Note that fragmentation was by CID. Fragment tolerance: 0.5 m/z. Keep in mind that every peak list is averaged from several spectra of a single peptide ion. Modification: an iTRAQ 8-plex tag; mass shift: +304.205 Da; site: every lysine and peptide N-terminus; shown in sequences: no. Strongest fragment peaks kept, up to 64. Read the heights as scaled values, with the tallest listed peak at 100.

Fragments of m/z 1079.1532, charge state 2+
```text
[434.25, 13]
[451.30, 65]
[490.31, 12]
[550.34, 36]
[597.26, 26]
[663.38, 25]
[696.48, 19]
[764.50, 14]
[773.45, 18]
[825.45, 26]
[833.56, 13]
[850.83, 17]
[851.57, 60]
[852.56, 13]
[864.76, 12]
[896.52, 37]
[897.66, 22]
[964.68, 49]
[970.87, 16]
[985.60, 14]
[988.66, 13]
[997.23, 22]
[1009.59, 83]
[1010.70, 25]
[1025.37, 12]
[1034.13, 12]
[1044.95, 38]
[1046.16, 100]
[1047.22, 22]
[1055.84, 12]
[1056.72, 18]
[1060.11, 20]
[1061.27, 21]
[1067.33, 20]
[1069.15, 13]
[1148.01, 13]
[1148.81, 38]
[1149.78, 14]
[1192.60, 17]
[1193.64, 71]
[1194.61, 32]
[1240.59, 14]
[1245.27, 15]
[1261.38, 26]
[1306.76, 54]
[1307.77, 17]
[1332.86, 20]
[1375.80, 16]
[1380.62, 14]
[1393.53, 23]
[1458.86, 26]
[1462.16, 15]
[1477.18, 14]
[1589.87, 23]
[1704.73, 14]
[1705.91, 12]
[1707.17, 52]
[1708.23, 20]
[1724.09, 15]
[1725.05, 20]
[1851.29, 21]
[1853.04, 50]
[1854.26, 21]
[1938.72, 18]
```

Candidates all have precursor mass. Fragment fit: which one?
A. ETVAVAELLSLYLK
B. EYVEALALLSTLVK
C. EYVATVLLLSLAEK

B

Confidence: 0.99
Fragment annotation:
434.25 b1
451.30 y1
550.34 y2
597.26 b2
663.38 y3
696.48 b3
764.50 y4
825.45 b4
833.56 y5-H2O
851.57 y5
852.56 y5 M+1
896.52 b5
897.66 b5 M+1
964.68 y6
1009.59 b6
1010.70 b6 M+1
1148.81 y8
1149.78 y8 M+1
1193.64 b8
1194.61 b8 M+1
1306.76 b9
1307.77 b9 M+1
1332.86 y10
1375.80 b10-H2O
1589.87 b12-H2O
1724.09 y13
1725.05 y13 M+1